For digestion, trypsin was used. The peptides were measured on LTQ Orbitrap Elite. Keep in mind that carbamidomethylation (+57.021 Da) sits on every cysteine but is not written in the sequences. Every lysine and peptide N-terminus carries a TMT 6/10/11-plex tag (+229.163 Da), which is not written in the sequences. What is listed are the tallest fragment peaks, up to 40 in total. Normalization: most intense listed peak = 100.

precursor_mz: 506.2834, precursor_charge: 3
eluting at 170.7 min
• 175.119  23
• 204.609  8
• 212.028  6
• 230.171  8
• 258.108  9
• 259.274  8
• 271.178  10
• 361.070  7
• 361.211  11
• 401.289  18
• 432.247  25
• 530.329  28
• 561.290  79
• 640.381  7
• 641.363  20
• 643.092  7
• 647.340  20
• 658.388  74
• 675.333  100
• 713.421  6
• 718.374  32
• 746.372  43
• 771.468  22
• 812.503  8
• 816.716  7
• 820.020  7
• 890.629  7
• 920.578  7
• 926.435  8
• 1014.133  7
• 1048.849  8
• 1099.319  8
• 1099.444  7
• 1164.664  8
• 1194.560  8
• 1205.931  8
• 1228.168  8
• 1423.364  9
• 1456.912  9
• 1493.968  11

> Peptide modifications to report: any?
No modification to report.

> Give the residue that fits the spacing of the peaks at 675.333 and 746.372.
The gap comes to 71.039. The residue that fits is alanine (A), residue mass 71.037.

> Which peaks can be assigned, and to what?
175.119 y1+ +R, 401.289 y3+ +LL, 530.329 y4+ +E, 658.388 y5+ +Q, 771.468 y6+ +L, 361.211 b1+ +M, 432.247 b2+ +A, 561.290 b3+ +E, 675.333 b4+ +N, 746.372 b5+ +A, 271.178 y2-NH3+, 640.381 y5-H2O+, 641.363 y5-NH3+, 647.340 a4+, 718.374 a5+, 258.108 internal QE, 230.171 intact tag

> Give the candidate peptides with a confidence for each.
MAENALQELLR
Conf.: secure
Next best: none